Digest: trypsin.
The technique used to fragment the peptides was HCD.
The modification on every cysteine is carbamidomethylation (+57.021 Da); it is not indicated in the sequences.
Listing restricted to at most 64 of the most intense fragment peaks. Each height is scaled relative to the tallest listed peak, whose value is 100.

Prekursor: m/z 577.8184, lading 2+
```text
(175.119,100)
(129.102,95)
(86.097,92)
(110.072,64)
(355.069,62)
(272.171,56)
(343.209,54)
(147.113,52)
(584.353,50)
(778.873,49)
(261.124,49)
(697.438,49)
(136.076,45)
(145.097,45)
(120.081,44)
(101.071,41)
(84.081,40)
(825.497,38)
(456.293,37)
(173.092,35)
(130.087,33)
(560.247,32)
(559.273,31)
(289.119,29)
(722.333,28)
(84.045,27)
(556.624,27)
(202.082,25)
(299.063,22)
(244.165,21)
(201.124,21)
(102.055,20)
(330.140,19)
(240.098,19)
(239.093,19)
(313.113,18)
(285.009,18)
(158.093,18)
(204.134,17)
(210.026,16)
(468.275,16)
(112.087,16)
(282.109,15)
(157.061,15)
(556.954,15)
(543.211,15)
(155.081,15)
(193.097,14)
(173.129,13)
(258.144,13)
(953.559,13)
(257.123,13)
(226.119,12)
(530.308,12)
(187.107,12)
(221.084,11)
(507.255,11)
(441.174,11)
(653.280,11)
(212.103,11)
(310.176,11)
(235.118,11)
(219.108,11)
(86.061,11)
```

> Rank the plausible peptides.
SNQQLQLAPR
Assignment confidence: 0.99

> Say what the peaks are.
175.119: y1, 272.171: y2, 343.209: y3, 456.293: y4, 584.353: y5, 697.438: y6, 825.497: y7, 953.559: y8, 202.082: b2, 330.140: b3, 158.093: y1-17, 313.113: b3-17, 441.174: b4-17, 84.045: immonium Q-17, 86.097: immonium L/I, 101.071: immonium Q, 112.087: immonium R-17

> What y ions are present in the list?
y1, y2, y3, y4, y5, y6, y7 and y8.

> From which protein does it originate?
Protein mono-ADP-ribosyltransferase PARP14 (Parp14, Q2EMV9), residues 212 to 221.

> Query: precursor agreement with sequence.
Compared with the calculated m/z (577.8175), the error amounts to +1.6 ppm.